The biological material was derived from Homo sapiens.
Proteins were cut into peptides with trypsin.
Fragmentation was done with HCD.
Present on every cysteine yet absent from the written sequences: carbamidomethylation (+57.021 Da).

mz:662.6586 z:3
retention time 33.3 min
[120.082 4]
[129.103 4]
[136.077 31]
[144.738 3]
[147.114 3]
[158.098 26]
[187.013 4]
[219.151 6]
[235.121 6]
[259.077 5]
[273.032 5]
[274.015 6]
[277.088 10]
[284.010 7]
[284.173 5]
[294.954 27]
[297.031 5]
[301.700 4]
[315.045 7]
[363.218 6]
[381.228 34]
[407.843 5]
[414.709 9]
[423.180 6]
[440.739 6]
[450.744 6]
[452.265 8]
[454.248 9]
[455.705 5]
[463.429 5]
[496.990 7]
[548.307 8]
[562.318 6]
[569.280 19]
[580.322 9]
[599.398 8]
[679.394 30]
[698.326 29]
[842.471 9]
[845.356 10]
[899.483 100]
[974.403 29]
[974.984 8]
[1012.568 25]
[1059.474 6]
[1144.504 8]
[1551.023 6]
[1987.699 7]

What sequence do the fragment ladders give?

The precursor has m/z 662.6586 and charge 3+, which gives a neutral mass of 1984.954 Da.

Series: y; read from: C-terminus; start: water plus a proton (19.018):
y1 147.114: +128.096 = K
y2 284.173: +137.059 = H
y3 381.228: +97.055 = P
y4 452.265: +71.037 = A
y5 580.322: +128.057 = Q
y6 679.394: +99.072 = V
y7 842.471: +163.077 = Y
y8 899.483: +57.012 = G
y9 1012.568: +113.085 = L/I
Whole peptide (MH+) minus the last y ion: 973.39 = an unassigned stretch

b ions in order from the N-terminus, measured from a proton (1.007):
b ion 845.356: +844.349 = an unassigned stretch
b ion 974.403: +129.047 = E
b ion 1144.504: +170.101 = a gap that fits A + V, or G + L/I (order open)

Putting the steps together: [gap 844.349]ELGYVQAPHK. This is not a full sequence. L is written for L/I.

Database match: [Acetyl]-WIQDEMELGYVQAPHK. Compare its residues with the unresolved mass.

The gap of 844.349 is [Acetyl]-WIQDEM, calculated 844.343.
Total: 1984.935 Da calculated, 1984.954 Da from the precursor.

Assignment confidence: 0.99
Marked peaks: {"899.483": "y8", "381.228": "y3", "136.077": "immonium Y", "679.394": "y6", "974.403": "b7", "1012.568": "y9", "845.356": "b6", "842.471": "y7", "580.322": "y5", "452.265": "y4", "1144.504": "b9", "363.218": "y3-H2O", "235.121": "int PH", "284.173": "y2", "129.103": "y1-H2O", "147.114": "y1"}